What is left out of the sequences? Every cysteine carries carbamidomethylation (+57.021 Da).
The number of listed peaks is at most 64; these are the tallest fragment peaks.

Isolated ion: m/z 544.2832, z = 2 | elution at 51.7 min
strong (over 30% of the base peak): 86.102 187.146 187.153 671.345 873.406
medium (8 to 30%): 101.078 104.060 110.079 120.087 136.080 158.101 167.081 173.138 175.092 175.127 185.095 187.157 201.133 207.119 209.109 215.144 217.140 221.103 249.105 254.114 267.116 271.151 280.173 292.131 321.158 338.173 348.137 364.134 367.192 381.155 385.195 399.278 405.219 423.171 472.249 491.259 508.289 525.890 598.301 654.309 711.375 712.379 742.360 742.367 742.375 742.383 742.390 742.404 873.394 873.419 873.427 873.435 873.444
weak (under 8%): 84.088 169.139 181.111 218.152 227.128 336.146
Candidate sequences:
  TLMAYGLYR: very strong, 99%
PTMs: none; Elemental formula: C50H78N12O13S; Calculated mass: 1086.5532 Da; Bonds covered: 5 of 8; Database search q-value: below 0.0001; Order taken from the database: T1-L2, G6-L7, Y8-R9
Peak assignments: a2 at 187.146; y5 at 671.345; y2-NH3 at 321.158; AYG internal at 292.131; b2 at 215.144; y7 at 873.427; y2 at 338.173; AYGL internal at 405.219; y4-NH3 at 491.259; y4 at 508.289; y6 at 742.390; MAYG internal at 423.171; y5-NH3 at 654.309

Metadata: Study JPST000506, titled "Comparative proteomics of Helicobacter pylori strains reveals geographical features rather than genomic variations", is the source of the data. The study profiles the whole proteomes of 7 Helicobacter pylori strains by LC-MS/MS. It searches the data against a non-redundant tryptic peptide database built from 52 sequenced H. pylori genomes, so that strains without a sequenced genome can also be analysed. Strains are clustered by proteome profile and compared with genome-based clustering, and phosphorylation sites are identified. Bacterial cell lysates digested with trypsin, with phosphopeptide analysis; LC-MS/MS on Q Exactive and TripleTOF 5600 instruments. Sample details: organism: Helicobacter pylori. The proteins had been digested by trypsin.